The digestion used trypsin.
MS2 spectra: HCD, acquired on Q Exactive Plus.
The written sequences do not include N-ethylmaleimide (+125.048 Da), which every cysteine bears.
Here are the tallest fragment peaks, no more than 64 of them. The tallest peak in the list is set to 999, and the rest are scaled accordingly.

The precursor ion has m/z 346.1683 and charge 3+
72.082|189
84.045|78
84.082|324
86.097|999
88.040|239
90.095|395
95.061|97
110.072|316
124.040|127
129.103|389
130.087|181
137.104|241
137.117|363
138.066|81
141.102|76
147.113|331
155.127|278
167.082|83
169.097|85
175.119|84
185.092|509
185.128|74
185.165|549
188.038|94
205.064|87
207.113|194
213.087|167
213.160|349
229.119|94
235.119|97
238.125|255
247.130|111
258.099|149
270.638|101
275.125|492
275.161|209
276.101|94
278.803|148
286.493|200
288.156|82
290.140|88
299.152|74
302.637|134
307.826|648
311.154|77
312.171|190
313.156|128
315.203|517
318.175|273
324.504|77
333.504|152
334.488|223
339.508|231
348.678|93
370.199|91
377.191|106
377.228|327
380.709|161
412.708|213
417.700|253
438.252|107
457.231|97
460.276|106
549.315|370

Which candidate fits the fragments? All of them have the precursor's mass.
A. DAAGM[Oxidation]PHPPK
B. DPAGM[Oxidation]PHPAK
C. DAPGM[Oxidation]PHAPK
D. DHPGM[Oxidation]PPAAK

B, that is, DPAGM[Oxidation]PHPAK. Matched b and y ions: 1 for A, 8 for B, 6 for C and 1 for D.

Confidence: 99%
What each peak is: 147.113 (y1) | 315.203 (y3) | 549.315 (y5) | 275.161 (y5++) | 348.678 (y6++) | 377.191 (y7++) | 412.708 (y8++) | 307.826 (y9+++) | 213.087 (b2) | 129.103 (y1-H2O) | 130.087 (y1-NH3) | 380.709 (y8-CH4SO++) | 88.040 (a1) | 185.092 (a2) | 276.101 (AGM[Oxidation] internal) | 84.082 (imm. K-NH3) | 110.072 (imm. H)